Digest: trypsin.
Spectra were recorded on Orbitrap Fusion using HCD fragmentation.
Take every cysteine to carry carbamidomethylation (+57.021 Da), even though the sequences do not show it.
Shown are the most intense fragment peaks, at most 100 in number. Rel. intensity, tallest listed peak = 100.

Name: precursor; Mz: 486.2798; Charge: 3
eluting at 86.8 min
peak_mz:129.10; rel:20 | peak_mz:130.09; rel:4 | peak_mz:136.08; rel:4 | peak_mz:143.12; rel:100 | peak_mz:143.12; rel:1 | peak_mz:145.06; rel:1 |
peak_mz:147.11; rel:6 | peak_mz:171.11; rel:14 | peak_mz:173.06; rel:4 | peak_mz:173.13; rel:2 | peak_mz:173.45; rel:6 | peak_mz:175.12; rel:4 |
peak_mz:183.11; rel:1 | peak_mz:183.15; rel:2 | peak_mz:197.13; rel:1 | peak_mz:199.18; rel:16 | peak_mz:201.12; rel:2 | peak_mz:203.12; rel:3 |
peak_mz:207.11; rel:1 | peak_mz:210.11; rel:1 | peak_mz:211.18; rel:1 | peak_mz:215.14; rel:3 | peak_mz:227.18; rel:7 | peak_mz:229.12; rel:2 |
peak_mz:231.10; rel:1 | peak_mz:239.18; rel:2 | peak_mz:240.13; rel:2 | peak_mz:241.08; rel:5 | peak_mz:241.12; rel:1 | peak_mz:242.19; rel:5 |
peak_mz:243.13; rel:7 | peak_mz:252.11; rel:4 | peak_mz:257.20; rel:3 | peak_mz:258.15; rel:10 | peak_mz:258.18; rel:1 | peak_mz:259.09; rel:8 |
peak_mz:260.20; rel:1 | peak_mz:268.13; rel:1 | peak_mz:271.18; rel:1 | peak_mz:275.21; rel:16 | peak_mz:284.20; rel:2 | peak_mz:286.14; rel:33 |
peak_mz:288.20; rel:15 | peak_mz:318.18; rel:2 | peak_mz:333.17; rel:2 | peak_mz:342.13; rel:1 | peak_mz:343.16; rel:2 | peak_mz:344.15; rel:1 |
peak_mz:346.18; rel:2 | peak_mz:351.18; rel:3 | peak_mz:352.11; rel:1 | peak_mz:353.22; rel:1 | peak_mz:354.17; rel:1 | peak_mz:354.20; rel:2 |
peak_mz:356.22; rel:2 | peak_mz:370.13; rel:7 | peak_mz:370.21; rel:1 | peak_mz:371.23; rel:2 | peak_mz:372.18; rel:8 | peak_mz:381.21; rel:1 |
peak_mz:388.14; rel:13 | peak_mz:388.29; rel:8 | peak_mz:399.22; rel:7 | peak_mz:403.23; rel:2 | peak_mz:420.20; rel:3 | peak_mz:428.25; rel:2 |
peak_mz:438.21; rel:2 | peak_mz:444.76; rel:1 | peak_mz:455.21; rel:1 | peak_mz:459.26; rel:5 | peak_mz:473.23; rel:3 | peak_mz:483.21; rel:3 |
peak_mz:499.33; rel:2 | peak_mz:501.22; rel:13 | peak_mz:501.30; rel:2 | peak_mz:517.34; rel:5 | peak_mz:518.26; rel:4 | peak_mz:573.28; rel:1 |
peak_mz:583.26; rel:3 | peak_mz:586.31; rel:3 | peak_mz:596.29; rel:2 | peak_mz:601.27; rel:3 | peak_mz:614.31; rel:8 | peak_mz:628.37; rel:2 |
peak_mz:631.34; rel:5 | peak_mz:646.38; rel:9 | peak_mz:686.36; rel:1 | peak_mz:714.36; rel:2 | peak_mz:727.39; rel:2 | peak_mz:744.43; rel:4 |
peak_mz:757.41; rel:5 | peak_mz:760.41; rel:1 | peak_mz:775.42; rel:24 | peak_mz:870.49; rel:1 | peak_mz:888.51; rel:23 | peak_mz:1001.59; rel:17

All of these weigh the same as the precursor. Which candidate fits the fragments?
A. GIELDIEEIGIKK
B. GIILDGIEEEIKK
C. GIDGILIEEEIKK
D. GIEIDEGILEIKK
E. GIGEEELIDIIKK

Which one? C, GIDGILIEEEIKK.

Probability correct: 99%
Assigned peaks:
143.12  a2
286.14  b3
775.42  y6
888.51  y7
129.10  y1-H2O
1001.59  y8
199.18  internal IL-CO
275.21  y2
171.11  b2
501.22  internal IEEE
388.14  internal EEE
258.15  a3
646.38  y5
259.09  internal EE
388.29  y3
372.18  internal IEE
243.13  internal IE
370.13  internal EEE-H2O
227.18  internal IL
399.22  internal IDGI
147.11  y1
757.41  y6-H2O
242.19  internal IK
517.34  y4
241.08  internal EE-H2O
173.06  internal DG
130.09  y1-NH3
215.14  internal IE-CO
257.20  y2-H2O
356.22  internal LIE
284.20  internal GIL
628.37  y5-H2O
343.16  b4
371.23  internal EIK
229.12  internal ID
201.12  internal ID-CO
501.30  y8 2+
499.33  y4-H2O
353.22  internal EIK-H2O
268.13  b3-H2O
231.10  internal EE-CO
870.49  y7-H2O
354.17  internal IEE-H2O
258.18  y2-NH3
444.76  y7 2+
145.06  internal DG-CO